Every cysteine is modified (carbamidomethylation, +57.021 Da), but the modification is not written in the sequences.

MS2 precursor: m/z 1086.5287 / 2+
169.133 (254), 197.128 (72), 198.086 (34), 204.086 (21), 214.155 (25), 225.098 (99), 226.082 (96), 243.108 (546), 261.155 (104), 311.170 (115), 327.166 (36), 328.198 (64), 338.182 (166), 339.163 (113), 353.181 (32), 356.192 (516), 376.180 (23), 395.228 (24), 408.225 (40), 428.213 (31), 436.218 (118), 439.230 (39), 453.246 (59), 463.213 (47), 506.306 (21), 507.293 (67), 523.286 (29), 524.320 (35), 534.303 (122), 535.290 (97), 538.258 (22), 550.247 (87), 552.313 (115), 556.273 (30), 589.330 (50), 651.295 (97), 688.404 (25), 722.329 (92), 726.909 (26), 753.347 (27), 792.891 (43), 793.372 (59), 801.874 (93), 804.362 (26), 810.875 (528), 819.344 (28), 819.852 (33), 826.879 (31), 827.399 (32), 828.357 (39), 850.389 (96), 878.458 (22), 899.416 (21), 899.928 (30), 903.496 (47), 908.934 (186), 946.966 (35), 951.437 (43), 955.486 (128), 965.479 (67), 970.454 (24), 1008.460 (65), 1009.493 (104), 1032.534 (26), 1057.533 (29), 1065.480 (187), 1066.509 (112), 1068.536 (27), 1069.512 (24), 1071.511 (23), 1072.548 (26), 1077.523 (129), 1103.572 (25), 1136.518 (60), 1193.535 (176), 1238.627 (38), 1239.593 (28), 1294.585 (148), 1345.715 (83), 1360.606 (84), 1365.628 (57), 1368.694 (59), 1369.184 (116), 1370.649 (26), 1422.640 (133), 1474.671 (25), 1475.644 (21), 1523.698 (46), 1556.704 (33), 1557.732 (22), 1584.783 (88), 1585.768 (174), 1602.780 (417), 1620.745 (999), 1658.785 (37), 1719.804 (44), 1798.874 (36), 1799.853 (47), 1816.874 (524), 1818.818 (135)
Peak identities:
- 261.155: y2
- 376.180: y3
- 463.213: y4
- 550.247: y5
- 651.295: y6
- 722.329: y7
- 793.372: y8
- 850.389: y9
- 951.437: y10
- 1008.460: y11
- 1065.480: y12
- 1136.518: y13
- 1193.535: y14
- 1294.585: y15
- 1365.628: y16
- 1422.640: y17
- 1523.698: y18
- 1620.745: y19
- 810.875: y19(2+)
- 1719.804: y20
- 1816.874: y21
- 908.934: y21(2+)
- 965.479: y22(2+)
- 243.108: b2
- 356.192: b3
- 453.246: b4
- 552.313: b5
- 753.347: y18-18(2+)
- 801.874: y19-18(2+)
- 1798.874: y21-18
- 1799.853: y21-17
- 899.928: y21-18(2+)
- 225.098: b2-18
- 226.082: b2-17
- 338.182: b3-18
- 339.163: b3-17
- 436.218: b4-17
- 534.303: b5-18
- 535.290: b5-17
- 328.198: a3
- 524.320: a5
- 1077.523: parent-18(2+)
- 169.133: internal-PV-28
- 197.128: internal-PV
- 327.166: internal-PTGA
- 395.228: internal-PVPT
- 428.213: internal-PTGAT
- 523.286: internal-PVPTGA
Rank 1: QNIPVPTGATGAGGTGAATSSDNK (99%)
Mods: none | Chemical formula: C88H146N28O36 | Error: -1.2 ppm | Matched intensity: 71% | Precursor neutral mass: 2171.043 Da

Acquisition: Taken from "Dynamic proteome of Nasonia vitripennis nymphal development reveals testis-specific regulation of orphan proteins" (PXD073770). Source species: Nasonia vitripennis. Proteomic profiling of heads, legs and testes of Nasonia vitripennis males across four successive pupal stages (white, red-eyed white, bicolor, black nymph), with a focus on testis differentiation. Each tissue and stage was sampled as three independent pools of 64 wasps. Digestion enzyme: trypsin. The mass spectrometer used for acquisition was Q Exactive HF.